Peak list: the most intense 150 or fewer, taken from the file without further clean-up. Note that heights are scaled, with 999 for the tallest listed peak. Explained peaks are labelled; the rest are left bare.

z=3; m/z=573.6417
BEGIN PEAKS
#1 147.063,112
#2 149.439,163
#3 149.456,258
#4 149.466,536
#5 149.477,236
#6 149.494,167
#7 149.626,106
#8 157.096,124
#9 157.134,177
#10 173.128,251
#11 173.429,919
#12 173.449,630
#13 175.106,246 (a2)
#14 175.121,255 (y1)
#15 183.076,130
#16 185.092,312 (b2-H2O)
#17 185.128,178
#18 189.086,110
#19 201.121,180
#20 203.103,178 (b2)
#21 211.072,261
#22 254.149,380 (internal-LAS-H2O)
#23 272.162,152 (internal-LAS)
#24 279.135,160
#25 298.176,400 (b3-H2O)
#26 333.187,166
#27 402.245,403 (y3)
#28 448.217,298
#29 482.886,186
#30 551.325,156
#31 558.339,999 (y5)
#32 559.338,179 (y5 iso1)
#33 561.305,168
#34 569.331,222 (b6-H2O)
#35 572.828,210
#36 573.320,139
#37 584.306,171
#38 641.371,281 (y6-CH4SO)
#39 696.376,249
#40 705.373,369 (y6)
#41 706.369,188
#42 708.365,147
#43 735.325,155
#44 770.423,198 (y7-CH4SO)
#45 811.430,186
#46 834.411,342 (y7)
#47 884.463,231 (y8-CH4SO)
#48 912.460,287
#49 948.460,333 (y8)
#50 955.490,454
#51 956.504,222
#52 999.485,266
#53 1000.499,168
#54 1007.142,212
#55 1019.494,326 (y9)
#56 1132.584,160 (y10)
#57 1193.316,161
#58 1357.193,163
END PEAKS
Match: TTLASIIANEM[Oxidation]GVNLR
Confidence in the match: very high, 99%
Alternatives: none close
Mods: oxidation on M11; Elemental formula: C72H127N21O25S; Theoretical neutral mass: 1717.9033 Da; Bond coverage: 9 of 15; From protein: Holliday junction branch migration complex subunit RuvB (ruvB, Q183N8); Observed mass: 1717.903 Da; Residues the ladder does not order: L3-I6, G12-V13, N14-L15

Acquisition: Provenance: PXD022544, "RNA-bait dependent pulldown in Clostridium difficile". The sample was taken from Clostridioides difficile 630. Enzymatic digestion was performed using trypsin. Instrument and fragmentation method: Orbitrap Fusion, HCD.